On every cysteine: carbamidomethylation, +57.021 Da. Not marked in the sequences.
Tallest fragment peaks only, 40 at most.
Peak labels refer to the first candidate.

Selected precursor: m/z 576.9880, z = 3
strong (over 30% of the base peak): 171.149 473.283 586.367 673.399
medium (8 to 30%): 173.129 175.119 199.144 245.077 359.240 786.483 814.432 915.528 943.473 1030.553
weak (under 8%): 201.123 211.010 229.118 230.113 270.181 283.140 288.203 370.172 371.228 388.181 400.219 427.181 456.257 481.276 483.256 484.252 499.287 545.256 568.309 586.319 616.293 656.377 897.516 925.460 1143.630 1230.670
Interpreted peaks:
- 171.149: a2
- 173.129: SL-CO internal
- 175.119: y1
- 199.144: b2
- 201.123: SL internal
- 229.118: LD internal
- 230.113: TQ internal
- 245.077: DE internal
- 270.181: b3
- 288.203: y2
- 359.240: y3
- 371.228: b4
- 388.181: ATQS internal
- 400.219: VATQ internal
- 456.257: y4-NH3
- 473.283: y4
- 481.276: b5-H2O
- 499.287: b5
- 568.309: b6-H2O
- 586.319: b6
- 586.367: y5
- 656.377: y6-NH3
- 673.399: y6
- 786.483: y7
- 814.432: b8
- 897.516: y8-H2O
- 915.528: y8
- 925.460: b9-H2O
- 943.473: b9
- 1030.553: y9
- 1143.630: y10
- 1230.670: y11
Candidates:
1) VVATQSLDELSINAIR (confident)
Modified residues: none; Chemical formula: C74H129N21O26; Calculated mass: 1727.9418 Da; Precursor error: +0.2 ppm; Intensity explained: 94%; Bonds covered: 14 of 15; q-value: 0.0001; Protein: Transketolase (tktA, P73282); Location: 2-17; Organism: Synechocystis sp.; Precursor neutral mass: 1727.942 Da

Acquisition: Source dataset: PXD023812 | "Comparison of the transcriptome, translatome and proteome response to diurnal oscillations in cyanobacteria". The specimen is from Synechocystis sp. PCC 6803 substr. GT-I. Proteolytic enzyme: trypsin. For these measurements the instrument was Q Exactive HF and fragmentation was done by HCD.